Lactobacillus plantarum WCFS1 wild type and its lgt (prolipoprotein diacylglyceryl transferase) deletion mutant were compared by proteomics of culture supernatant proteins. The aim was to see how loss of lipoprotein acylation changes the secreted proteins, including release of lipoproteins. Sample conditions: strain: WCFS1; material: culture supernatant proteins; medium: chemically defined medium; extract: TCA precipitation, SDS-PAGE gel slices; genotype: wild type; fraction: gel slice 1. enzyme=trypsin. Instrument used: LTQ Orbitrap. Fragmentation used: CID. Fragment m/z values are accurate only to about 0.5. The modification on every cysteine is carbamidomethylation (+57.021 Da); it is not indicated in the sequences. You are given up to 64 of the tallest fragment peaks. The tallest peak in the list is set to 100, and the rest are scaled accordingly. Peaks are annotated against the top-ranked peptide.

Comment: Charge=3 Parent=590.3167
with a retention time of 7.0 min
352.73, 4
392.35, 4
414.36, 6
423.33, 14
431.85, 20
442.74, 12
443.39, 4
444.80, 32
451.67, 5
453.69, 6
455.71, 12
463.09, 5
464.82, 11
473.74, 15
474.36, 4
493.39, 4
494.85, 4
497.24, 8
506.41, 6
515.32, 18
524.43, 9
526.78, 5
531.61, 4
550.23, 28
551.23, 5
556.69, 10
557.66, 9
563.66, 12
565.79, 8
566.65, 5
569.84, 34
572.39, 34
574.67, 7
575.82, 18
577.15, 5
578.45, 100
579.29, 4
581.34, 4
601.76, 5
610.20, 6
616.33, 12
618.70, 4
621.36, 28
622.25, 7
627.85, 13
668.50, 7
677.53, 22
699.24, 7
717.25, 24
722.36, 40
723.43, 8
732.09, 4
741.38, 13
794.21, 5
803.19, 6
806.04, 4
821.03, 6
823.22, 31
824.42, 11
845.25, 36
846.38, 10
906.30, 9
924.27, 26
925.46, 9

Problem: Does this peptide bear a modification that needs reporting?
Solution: No modification to report.

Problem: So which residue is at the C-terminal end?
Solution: K, lysine.

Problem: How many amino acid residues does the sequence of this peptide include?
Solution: 18 residues long.

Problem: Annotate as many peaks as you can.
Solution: 392.35 (y4+); 550.23 (y6+); 621.36 (y7+); 722.36 (y8+); 823.22 (y9+); 924.27 (y10+); 526.78 (y11++); 627.85 (y13++); 677.53 (y14++); 741.38 (y15++); 806.04 (y16++); 556.69 (y17+++); 515.32 (b5+); 616.33 (b6+); 717.25 (b7+); 845.25 (b8+); 423.33 (b8++); 473.74 (b9++); 524.43 (b10++); 497.24 (b5-H2O+); 464.82 (b9-H2O++); 565.79 (b11-H2O++); 551.23 (y6+ isotope); 622.25 (y7+ isotope); 723.43 (y8+ isotope); 846.38 (b8+ isotope); 925.46 (y10+ isotope)

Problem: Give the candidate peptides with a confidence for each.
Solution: TGEKVTTKTTTASASSAK
Match probability: 99%
Alternatives: none in contention

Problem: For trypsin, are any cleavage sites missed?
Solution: Cleavage was missed after K4 and K8, for a total of 2.